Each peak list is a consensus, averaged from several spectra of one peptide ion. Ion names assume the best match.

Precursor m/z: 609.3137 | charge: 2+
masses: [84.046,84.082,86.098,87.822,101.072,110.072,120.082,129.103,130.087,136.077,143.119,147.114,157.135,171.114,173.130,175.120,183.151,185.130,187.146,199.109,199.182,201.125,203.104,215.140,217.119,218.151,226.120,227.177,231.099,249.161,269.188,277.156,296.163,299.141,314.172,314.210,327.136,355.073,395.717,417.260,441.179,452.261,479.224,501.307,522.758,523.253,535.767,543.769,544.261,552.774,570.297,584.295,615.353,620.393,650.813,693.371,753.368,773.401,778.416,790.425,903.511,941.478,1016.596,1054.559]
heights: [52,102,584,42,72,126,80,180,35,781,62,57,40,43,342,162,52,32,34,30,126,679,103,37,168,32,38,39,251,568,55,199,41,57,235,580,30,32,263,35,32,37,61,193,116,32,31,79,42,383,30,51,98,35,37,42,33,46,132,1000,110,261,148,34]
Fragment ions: y1 +K (147.114), y2 +A (218.151), y5 +PSV (501.307), y6 +N (615.353), y7 +Y (778.416), y8 +Y (941.478), y9 +L (1054.559), b2 +YL (277.156), y1-H2O (129.103), y1-NH3 (130.087), y2-NH3 (201.125), a2 (249.161), internal NPS (299.141), internal YYN (441.179), immonium K-NH3 (84.082), immonium L/I (86.098), immonium Y (136.077)
Likeliest peptide: YLYYNPSVAK 99%
Modifications: none
Chemical formula: C59H84N12O16
Calculated mass: 1216.6128 Da
Cleavages seen: 7 of 9

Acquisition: The sample was prepared from Escherichia coli. Frag. method: HCD.